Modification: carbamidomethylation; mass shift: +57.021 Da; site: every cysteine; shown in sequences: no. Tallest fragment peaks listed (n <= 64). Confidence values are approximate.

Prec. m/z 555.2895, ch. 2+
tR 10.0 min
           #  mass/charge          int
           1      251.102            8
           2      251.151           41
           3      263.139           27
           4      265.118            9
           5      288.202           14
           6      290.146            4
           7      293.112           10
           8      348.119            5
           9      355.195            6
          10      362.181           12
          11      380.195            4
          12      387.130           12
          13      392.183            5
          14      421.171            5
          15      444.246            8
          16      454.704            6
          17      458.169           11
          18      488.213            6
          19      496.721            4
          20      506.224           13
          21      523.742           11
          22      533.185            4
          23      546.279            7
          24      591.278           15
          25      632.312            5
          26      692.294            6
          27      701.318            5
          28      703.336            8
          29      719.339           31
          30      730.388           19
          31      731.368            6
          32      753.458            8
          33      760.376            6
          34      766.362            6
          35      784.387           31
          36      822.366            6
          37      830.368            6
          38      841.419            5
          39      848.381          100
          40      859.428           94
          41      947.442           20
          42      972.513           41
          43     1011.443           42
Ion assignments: 251.151 -> b2, 288.202 -> y2, 362.181 -> b3-H2O, 380.195 -> b3, 546.279 -> parent-H2O^2, 730.388 -> y6, 822.366 -> b7, 841.419 -> y7-H2O, 859.428 -> y7, 972.513 -> y8
Candidate: HLEANQELR, firm, 99%
Mods: none | Chemical formula: C46H76N16O16 | Error: +1.7 ppm | Share of listed intensity explained: 35% | Backbone bonds with an ion: 4 of 8 | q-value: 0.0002 | Protein match: DnaJ domain protein (MXAN_2049, Q1DAP5) | Taxon: Myxococcus xanthus | Order not shown by the fragments: A4-E7, L8-R9
Likely co-fragmented peptide: VYEQM(+15.99)AEPK/2 at m/z 555.76, with 263.139 -> b2, 392.183 -> b3, 444.246 -> y4, 591.278 -> y5, 719.339 -> y6, 848.381 -> y7, 1011.443 -> y8

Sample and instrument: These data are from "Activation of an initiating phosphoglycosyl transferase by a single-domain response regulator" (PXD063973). Sample origin: Myxococcus xanthus DK 1622. Sample conditions: strain: DK1622 background; material: cells. The digesting enzyme was trypsin. Instrument and fragmentation method: Orbitrap Exploris 480, HCD.